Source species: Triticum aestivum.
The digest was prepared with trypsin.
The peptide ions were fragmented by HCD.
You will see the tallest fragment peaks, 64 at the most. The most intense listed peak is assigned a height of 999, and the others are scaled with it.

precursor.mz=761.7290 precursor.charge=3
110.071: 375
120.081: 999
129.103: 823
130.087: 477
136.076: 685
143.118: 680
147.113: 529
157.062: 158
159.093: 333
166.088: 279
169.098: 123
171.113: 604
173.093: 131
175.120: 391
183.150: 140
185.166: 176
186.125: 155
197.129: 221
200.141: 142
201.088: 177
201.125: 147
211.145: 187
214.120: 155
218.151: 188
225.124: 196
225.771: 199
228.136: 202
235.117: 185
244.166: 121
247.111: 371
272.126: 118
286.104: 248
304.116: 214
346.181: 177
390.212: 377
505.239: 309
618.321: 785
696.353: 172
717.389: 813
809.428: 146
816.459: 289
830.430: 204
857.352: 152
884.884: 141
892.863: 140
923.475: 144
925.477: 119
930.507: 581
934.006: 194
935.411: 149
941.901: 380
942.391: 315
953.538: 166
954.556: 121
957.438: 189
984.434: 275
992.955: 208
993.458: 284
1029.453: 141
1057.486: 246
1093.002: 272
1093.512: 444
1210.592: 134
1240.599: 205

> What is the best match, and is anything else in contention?
SSELQPHTVNFLNVVIDNTR
Estimated probability: 99%
Close rivals: -

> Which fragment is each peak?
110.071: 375 imm H
120.081: 999 imm F
129.103: 823 ?
130.087: 477 ?
136.076: 685 ?
143.118: 680 ?
147.113: 529 ?
157.062: 158 b2-H2O
159.093: 333 ?
166.088: 279 ?
169.098: 123 ?
171.113: 604 ?
173.093: 131 ?
175.120: 391 y1
183.150: 140 ?
185.166: 176 ?
186.125: 155 ?
197.129: 221 ?
200.141: 142 ?
201.088: 177 ?
201.125: 147 ?
211.145: 187 ?
214.120: 155 ?
218.151: 188 ?
225.124: 196 ?
225.771: 199 ?
228.136: 202 ?
235.117: 185 ?
244.166: 121 ?
247.111: 371 ?
272.126: 118 ?
286.104: 248 b3-H2O
304.116: 214 b3
346.181: 177 ?
390.212: 377 y3
505.239: 309 y4
618.321: 785 y5
696.353: 172 int. PHTVNF
717.389: 813 y6
809.428: 146 ?
816.459: 289 y7
830.430: 204 ?
857.352: 152 ?
884.884: 141 ?
892.863: 140 ?
923.475: 144 ?
925.477: 119 y16-NH3++
930.507: 581 y8
934.006: 194 y16++
935.411: 149 ?
941.901: 380 ?
942.391: 315 ?
953.538: 166 ?
954.556: 121 ?
957.438: 189 ?
984.434: 275 ?
992.955: 208 ?
993.458: 284 ?
1029.453: 141 ?
1057.486: 246 ?
1093.002: 272 ?
1093.512: 444 ?
1210.592: 134 ?
1240.599: 205 b11